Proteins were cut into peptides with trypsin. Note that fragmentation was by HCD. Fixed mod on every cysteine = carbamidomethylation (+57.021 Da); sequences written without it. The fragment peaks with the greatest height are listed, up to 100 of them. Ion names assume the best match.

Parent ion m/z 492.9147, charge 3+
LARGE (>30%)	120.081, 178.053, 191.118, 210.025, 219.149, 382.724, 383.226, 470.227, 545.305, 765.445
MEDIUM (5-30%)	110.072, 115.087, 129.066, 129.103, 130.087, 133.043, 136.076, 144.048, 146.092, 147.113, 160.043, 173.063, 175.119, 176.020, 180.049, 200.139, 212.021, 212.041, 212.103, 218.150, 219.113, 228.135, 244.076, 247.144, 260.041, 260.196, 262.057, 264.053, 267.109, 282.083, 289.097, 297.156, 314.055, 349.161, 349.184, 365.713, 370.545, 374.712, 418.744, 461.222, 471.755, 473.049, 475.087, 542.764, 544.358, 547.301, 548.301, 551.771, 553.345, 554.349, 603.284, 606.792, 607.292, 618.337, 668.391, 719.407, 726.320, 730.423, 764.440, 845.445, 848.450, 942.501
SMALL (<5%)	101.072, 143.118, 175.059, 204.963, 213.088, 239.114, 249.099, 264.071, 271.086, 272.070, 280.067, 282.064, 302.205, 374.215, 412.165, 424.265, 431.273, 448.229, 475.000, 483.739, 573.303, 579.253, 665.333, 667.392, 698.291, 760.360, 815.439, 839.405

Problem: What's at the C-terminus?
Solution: Residue: arginine (R).

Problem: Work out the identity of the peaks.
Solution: 175.119 (y1 +R), 431.273 (y3 +QK), 544.358 (y4 +L), 730.423 (y6 +GE), 365.713 (y6(2+)), 845.445 (y7 +D), 942.501 (y8 +P), 471.755 (y8(2+)), 551.771 (y9(2+) +C), 665.333 (y11(2+) +VQ), 247.144 (b2 +FV), 542.764 (y9-18(2+)), 606.792 (y10-18(2+)), 607.292 (y10-17(2+)), 219.149 (a2), 101.072 (immonium Q), 120.081 (immonium F), 133.043 (immonium C(cam))

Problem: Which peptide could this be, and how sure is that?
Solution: FVQCPDGELQKR
Chance of being right: 0.99
Alternatives: none

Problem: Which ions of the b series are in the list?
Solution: b2.

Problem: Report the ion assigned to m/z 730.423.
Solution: Ion: y6. m/z: 730.423. Corresponds to the last 6 residues (GELQKR), charge 1+.